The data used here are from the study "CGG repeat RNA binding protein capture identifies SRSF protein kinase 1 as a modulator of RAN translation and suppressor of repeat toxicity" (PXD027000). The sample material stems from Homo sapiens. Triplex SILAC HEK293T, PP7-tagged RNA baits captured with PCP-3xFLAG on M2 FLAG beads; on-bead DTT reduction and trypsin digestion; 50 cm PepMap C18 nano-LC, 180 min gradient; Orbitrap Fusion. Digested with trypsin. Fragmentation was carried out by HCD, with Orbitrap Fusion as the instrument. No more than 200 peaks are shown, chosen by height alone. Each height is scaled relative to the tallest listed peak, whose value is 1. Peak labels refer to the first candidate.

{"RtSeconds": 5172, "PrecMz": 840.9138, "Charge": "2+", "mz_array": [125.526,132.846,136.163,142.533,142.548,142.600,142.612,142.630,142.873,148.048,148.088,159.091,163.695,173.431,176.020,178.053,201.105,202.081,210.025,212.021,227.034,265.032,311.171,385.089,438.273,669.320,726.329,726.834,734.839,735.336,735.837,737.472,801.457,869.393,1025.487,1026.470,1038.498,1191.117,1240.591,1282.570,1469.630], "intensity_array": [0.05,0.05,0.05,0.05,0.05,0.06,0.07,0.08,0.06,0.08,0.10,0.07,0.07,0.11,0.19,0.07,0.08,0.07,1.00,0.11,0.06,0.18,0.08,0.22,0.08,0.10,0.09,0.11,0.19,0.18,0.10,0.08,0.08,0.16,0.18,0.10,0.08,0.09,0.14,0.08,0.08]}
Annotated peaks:
mz,ion
311.171,y2
669.320,y6
869.393,y8
1025.487,y10
1240.591,y12
734.839,y14++
726.329,y14-NH3++
726.834,y14-NH3++ isotope
735.336,y14++ isotope
735.837,y14++ 2nd isotope
Possible sequences:
* VLPMNTGVEAGETAC(cam)K(+4) (good, 90%)
Chemical formula: C69H113[2H]4N19O25S2
Monoisotopic mass: 1679.8160 Da
Matched intensity: 27%
Bonds covered: 6 of 15
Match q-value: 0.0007
Protein match: Ornithine aminotransferase, mitochondrial (OAT, P04181)
Residues: 136-151
Taxon: Homo sapiens